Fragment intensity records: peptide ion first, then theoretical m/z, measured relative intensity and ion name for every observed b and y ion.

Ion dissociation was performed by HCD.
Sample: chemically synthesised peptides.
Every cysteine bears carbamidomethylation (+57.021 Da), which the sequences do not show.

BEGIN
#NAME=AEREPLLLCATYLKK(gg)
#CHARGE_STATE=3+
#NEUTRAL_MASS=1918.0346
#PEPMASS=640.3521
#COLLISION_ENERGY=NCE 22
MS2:
m/z:261.156; ab:19; ion:y1
m/z:348.687; ab:7; ion:b6 2+
m/z:383.727; ab:9; ion:y5 2+
m/z:389.251; ab:22; ion:y2
m/z:405.229; ab:32; ion:b7 2+
m/z:419.245; ab:9; ion:y6 2+
m/z:461.771; ab:49; ion:b8 2+
m/z:486.231; ab:4; ion:b4
m/z:499.260; ab:53; ion:y7 2+
m/z:502.335; ab:44; ion:y3
m/z:541.787; ab:48; ion:b9 2+
m/z:555.802; ab:34; ion:y8 2+
m/z:577.305; ab:35; ion:b10 2+
m/z:612.344; ab:9; ion:y9 2+
m/z:627.829; ab:24; ion:b11 2+
m/z:665.398; ab:61; ion:y4
m/z:696.367; ab:34; ion:b6
m/z:709.361; ab:7; ion:b12 2+
m/z:765.903; ab:3; ion:b13 2+
m/z:766.446; ab:96; ion:y5
m/z:809.452; ab:100; ion:b7
m/z:829.950; ab:4; ion:b14 2+
m/z:837.483; ab:76; ion:y6
m/z:922.536; ab:64; ion:b8
m/z:997.514; ab:73; ion:y7
m/z:1082.566; ab:6; ion:b9
m/z:1110.598; ab:14; ion:y8
m/z:1153.603; ab:8; ion:b10
END

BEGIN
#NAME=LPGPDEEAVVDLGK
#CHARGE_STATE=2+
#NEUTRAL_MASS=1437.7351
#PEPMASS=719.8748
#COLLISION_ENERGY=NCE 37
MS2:
m/z:147.113; ab:32; ion:y1
m/z:204.134; ab:100; ion:y2
m/z:211.144; ab:15; ion:b2
m/z:268.166; ab:6; ion:b3
m/z:317.218; ab:73; ion:y3
m/z:432.245; ab:46; ion:y4
m/z:480.245; ab:4; ion:b5
m/z:531.314; ab:39; ion:y5
m/z:586.296; ab:27; ion:y11 2+
m/z:609.288; ab:2; ion:b6
m/z:614.806; ab:5; ion:y12 2+
m/z:630.382; ab:23; ion:y6
m/z:663.333; ab:57; ion:y13 2+
m/z:701.419; ab:32; ion:y7
m/z:738.330; ab:7; ion:b7
m/z:809.368; ab:18; ion:b8
m/z:830.462; ab:20; ion:y8
m/z:908.436; ab:18; ion:b9
m/z:959.504; ab:21; ion:y9
m/z:1074.531; ab:20; ion:y10
m/z:1122.531; ab:16; ion:b11
m/z:1171.584; ab:12; ion:y11
m/z:1228.606; ab:32; ion:y12
m/z:1325.658; ab:3; ion:y13
END

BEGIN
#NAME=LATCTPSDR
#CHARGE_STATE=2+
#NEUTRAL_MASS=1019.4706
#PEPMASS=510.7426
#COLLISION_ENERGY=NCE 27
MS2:
m/z:175.119; ab:10; ion:y1
m/z:185.128; ab:61; ion:b2
m/z:286.176; ab:22; ion:b3
m/z:368.158; ab:14; ion:y6 2+
m/z:377.178; ab:4; ion:y3
m/z:418.682; ab:100; ion:y7 2+
m/z:446.207; ab:4; ion:b4
m/z:454.201; ab:11; ion:y8 2+
m/z:474.231; ab:92; ion:y4
m/z:547.254; ab:4; ion:b5
m/z:575.278; ab:79; ion:y5
m/z:735.309; ab:56; ion:y6
m/z:836.357; ab:96; ion:y7
m/z:907.394; ab:27; ion:y8
END